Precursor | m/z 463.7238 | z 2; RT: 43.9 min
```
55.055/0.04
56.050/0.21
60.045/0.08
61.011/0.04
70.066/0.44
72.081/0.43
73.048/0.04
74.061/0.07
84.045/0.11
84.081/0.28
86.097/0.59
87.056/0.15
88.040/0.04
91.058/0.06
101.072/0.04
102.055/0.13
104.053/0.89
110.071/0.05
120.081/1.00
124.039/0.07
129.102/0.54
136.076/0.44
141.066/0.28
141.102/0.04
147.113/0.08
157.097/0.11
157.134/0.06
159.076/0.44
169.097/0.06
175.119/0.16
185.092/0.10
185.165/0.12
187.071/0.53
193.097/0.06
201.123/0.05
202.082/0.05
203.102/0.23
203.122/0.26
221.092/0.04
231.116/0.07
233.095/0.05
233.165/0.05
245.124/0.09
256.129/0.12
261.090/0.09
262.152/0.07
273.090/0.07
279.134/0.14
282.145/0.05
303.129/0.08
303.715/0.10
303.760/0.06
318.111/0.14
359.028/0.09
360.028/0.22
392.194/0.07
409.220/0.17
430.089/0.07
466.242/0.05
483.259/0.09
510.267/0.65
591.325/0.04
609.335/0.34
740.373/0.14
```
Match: GEMVTFSR [0.99]
PTMs: none
Formula: C39H63N11O13S
Theoretical neutral mass: 925.4328 Da
Mass error: +0.3 ppm
Backbone bonds with an ion: 6 of 7
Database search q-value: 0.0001
Source protein: Aspartokinase (FTRO_0021060, A0A3F3HD24)
Organism: Fructobacillus tropaeoli
Neutral mass: 925.433 Da
Fragment ions: 60.045 = imm S, 72.081 = imm V, 74.061 = imm T, 84.045 = imm E-18, 102.055 = imm E, 104.053 = imm M, 120.081 = imm F, 159.076 = a2, 175.119 = y1, 187.071 = b2, 201.123 = int VT, 203.122 = int MV-28, 231.116 = int MV, 233.095 = int EM-28, 245.124 = y2-17, 261.090 = int EM, 262.152 = y2, 318.111 = b3, 392.194 = y3-17, 409.220 = y3, 510.267 = y4, 591.325 = y5-18, 609.335 = y5, 740.373 = y6

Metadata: Species sampled: Fructobacillus tropaeoli. Cell-free extract separated by SEC (Superdex 200) with ICP-MS detection of Se; main peak collected, reduced (DTT), alkylated (iodoacetamide), trypsin digested on filter; nanoLC C18 90 min gradient, Q Exactive HF MS/MS. The sample: strain: CRL 2034; material: cell-free extract; medium: MRSf; time: 24 h growth; extract: size-exclusion chromatography selenium peak fraction, trypsin digest. Protease used: trypsin. Acquired on Q Exactive HF with HCD.